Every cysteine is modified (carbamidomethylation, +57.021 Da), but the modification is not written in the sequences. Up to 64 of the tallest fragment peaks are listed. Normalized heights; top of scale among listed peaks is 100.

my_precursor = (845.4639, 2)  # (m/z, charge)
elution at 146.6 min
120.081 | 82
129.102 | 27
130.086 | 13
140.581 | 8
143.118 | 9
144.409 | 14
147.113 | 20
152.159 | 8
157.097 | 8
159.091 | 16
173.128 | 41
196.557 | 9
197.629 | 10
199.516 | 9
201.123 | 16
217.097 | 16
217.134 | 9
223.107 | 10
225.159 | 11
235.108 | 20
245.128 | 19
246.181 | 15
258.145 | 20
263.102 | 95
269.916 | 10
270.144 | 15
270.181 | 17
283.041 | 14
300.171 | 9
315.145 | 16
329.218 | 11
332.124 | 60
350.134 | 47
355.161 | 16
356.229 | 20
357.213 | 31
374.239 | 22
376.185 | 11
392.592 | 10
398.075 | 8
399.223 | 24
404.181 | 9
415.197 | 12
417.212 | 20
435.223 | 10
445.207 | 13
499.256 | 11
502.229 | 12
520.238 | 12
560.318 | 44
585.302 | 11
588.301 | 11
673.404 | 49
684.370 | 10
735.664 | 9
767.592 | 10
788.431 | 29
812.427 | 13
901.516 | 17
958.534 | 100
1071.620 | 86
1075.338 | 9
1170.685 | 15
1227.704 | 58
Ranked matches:
1) FDSIGVLGLDLWQVK, 99%
PTMs: none | Elemental formula: C80H124N18O22 | Calculated mass: 1688.9138 Da | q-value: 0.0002
Peak identities:
120.081 immonium F
129.102 y1-H2O
130.086 y1-NH3
147.113 y1
157.097 int GV
159.091 immonium W
173.128 int SI-CO
201.123 int SI
235.108 a2
246.181 y2
258.145 int SIG
263.102 b2
270.181 int IGV
300.171 int LW
315.145 int WQ
332.124 b3-H2O
350.134 b3
356.229 y3-H2O
357.213 y3-NH3
374.239 y3
399.223 int LGLD
415.197 int DLW
445.207 b4-H2O
502.229 b5-H2O
520.238 b5
560.318 y4
673.404 y5
788.431 y6
901.516 y7
958.534 y8
1071.620 y9
1170.685 y10
1227.704 y11

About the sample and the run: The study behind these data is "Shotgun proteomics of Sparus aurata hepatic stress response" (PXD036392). The sample analysed here came from Sparus aurata. Experimental condition: material: liver; trial: net handling; time: 45 days. The peptides come from proteins digested with trypsin. Tandem mass spectra were obtained on Q Exactive.